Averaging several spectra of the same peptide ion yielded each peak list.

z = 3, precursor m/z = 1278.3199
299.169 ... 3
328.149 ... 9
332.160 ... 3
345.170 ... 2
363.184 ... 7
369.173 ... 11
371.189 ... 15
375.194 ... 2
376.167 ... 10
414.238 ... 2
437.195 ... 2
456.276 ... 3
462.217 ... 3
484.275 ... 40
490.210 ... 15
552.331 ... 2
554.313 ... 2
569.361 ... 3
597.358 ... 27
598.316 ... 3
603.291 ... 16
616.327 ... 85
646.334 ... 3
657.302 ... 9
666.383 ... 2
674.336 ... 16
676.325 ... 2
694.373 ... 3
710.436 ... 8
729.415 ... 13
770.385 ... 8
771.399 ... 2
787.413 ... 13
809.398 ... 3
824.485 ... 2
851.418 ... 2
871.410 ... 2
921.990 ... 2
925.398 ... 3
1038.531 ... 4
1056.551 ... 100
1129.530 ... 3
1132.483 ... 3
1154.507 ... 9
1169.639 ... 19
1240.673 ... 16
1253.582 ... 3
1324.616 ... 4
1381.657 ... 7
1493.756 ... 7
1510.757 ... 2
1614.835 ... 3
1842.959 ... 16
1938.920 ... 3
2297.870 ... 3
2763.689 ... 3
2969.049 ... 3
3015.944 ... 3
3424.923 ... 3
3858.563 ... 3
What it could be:
- AIIDAILN[+0.9840]GSLDN[+0.9840]AETFTLPM[+15.9949]FNLAIPTELPGVDTK (0.45)
- AIIDAILNGSLDN[+0.9840]AETFTLPM[+15.9949]FN[+0.9840]LAIPTELPGVDTK (0.30)
- AIIDAILN[+0.9840]GSLDNAETFTLPM[+15.9949]FN[+0.9840]LAIPTELPGVDTK (0.10)
The doubt is over which residue is modified.
Protein: Phosphoenolpyruvate carboxykinase (ATP) (pckA, P22259); Species: Escherichia coli
What each peak is under the best match: 1056.55 is y(10)+, 616.33 is y(6)+, 484.28 is b(5)+, 597.36 is b(6)+, 1169.64 is y(11)+, 1240.67 is y(12)+, 729.42 is y(7)+, 369.17 is internal PGVD, 328.15 is internal PTE, 710.44 is b(7)+, 363.18 is y(3)+, 1038.53 is y(10)-H2O+, 569.36 is a(6)+, 598.32 is y(6)-H2O+, 456.28 is a(5)+, 299.17 is internal NLA, 345.17 is y(3)-H2O+

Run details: Material from Escherichia coli was analysed. Precursor fragmentation: HCD.